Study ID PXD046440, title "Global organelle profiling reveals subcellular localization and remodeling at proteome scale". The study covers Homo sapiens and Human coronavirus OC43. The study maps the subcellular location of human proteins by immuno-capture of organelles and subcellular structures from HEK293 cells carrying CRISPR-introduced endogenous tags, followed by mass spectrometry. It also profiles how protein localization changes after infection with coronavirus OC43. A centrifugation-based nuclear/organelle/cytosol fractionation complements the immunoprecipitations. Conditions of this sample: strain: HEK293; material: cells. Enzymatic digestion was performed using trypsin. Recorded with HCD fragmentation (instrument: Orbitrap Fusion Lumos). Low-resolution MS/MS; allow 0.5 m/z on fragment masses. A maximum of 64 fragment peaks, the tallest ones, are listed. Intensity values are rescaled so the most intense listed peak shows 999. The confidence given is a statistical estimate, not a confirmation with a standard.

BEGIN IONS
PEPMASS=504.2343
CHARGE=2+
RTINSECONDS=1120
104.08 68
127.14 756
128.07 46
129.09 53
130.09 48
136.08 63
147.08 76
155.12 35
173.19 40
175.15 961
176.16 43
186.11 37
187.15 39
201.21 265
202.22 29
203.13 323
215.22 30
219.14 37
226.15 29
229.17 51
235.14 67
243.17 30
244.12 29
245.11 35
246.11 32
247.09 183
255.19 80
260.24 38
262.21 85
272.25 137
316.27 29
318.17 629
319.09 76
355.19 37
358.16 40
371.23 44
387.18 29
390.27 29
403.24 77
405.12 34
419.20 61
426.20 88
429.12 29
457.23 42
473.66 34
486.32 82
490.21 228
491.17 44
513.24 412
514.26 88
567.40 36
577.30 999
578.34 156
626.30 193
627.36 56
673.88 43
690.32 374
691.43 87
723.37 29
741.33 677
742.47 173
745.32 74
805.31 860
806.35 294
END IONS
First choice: AMDISAM(+15.99)PR (prob. 0.99)
PTMs: oxidation on M7
Formula: C40H70N12O14S2
Theoretical neutral mass: 1006.4576 Da
Mass error: -3.5 ppm
From protein: Centrosomal protein of 170 kDa (CEP170, Q5SW79)
Species: Homo sapiens
Observed mass: 1006.454 Da
Stretches of unproven order: A1-M2, P8-R9
Fragment ions:
mz,ion
104.08,immonium M
175.15,y1 or a2
203.13,b2
255.19,y2-NH3
272.25,y2
318.17,b3
419.20,y3
490.21,y4
491.17,y4 M+1
577.30,y5
578.34,y5 M+1
690.32,y6
691.43,y6 M+1
805.31,y7
806.35,y7 M+1